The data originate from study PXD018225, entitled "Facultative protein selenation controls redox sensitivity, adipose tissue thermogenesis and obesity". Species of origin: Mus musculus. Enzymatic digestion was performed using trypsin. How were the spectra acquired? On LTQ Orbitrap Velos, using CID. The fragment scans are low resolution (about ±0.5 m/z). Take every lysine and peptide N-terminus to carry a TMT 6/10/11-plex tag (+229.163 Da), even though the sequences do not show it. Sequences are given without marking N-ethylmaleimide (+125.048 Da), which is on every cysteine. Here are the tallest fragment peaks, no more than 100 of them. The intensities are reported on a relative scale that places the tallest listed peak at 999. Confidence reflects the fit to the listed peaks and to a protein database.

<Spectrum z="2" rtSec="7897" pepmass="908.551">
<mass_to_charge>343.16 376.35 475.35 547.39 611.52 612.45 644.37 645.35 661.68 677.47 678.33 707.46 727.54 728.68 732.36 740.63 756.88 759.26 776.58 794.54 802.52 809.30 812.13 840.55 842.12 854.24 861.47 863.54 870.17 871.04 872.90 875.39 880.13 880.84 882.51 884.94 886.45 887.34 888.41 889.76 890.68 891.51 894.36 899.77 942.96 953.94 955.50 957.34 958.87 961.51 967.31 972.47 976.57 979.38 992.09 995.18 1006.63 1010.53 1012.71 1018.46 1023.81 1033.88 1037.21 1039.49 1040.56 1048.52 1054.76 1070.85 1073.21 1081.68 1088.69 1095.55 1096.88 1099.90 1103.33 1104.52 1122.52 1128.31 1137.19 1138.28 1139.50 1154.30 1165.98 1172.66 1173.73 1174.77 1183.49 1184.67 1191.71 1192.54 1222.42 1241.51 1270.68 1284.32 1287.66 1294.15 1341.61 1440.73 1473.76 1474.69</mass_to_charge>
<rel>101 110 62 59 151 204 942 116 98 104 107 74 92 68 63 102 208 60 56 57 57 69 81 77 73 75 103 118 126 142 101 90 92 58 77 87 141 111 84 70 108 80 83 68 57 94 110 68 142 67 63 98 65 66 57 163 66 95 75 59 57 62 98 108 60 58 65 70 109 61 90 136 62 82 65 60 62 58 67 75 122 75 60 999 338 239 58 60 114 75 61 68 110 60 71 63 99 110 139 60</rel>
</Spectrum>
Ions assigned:
376.35: y1 +K
475.35: y2 +V
677.47: y4 +MA
776.58: y5 +V
863.54: y6 +S
976.57: y7 +L
1172.66: y9 +PV
1287.66: y10 +D
1473.76: y11 +W
343.16: b1 +I
840.55: b5
1040.56: b7 +LS
1139.50: b8 +V
1270.68: b9 +M
1341.61: b10 +A
1440.73: b11 +V
644.37: b3 or y10++
1173.73: y9 iso1
1474.69: y11 iso1
Proposed peptide: IWDPVLSVMAVK
Estimated confidence: confident
PTMs: only the fixed ones
Elemental formula: C80[13C]8H144N16[15N]2O20S
Cleavages seen: 10 of 11
Protein's organism: Mus musculus
Measured neutral mass: 1815.087 Da
Residues the ladder does not order: P4-V5